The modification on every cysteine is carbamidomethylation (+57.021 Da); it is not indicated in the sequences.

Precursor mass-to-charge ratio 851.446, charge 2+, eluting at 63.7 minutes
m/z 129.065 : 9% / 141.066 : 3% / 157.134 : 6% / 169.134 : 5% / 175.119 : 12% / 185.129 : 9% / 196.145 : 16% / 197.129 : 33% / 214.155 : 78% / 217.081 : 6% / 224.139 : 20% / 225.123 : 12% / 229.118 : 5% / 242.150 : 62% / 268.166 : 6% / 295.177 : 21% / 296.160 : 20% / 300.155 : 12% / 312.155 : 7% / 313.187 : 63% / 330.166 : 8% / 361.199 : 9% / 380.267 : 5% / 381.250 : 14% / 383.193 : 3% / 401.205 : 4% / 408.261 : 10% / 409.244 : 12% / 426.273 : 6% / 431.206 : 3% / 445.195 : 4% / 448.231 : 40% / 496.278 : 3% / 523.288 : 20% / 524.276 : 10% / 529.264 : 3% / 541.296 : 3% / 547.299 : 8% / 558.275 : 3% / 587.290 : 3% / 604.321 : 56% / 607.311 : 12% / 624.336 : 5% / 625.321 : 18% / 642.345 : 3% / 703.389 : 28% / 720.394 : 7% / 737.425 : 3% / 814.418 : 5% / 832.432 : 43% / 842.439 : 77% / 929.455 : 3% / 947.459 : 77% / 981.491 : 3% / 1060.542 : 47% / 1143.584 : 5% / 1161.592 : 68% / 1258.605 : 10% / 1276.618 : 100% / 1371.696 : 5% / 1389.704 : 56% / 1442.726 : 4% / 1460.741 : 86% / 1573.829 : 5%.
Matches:
  QLALDTLDEVGVSWR 99%
Bonds covered: 14 of 14
From protein: Transcriptional regulator LrhA (lrhA, A0A6L9JNX2)
Protein positions: 200-214
Residues whose order the peaks leave open: none
Identified fragments: 157.134 [int. LA-CO], 175.119 [y1+], 185.129 [int. LA], 214.155 [a2+], 217.081 [int. DT], 224.139 [b2-H2O+], 225.123 [b2-NH3+], 229.118 [int. LD], 242.150 [b2+], 295.177 [b3-H2O+], 296.160 [b3-NH3+], 300.155 [int. ALD], 312.155 [int. LDT-H2O], 313.187 [b3+], 330.166 [int. LDT], 361.199 [y2+], 401.205 [int. ALDT], 408.261 [b4-H2O+], 409.244 [b4-NH3+], 426.273 [b4+], 431.206 [y3-NH3+], 445.195 [int. DTLD], 448.231 [y3+], 523.288 [b5-H2O+], 524.276 [b5-NH3+], 541.296 [b5+], 547.299 [y4+], 587.290 [y5-NH3+], 604.321 [y5+], 624.336 [b6-H2O+], 625.321 [b6-NH3+], 642.345 [b6+], 703.389 [y6+], 737.425 [b7-H2O+], 814.418 [y7-H2O+], 832.432 [y7+], 842.439 [parent-H2O++], 929.455 [y8-H2O+], 947.459 [y8+], 981.491 [b9-H2O+], 1060.542 [y9+], 1143.584 [y10-H2O+], 1161.592 [y10+], 1258.605 [y11-H2O+], 1276.618 [y11+], 1371.696 [y12-H2O+], 1389.704 [y12+], 1442.726 [y13-H2O+], 1460.741 [y13+], 1573.829 [y14+]

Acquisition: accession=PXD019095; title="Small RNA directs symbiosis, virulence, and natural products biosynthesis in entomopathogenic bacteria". The analysed material came from Photorhabdus laumondii. Cell pellets lysed in deoxycholate buffer, reduced with TCEP, alkylated with chloroacetamide, trypsin digested, desalted on C18 spin columns; nanoLC C18 30 min gradient on Q Exactive Plus, label-free quantification. Enzyme used for proteolysis: trypsin.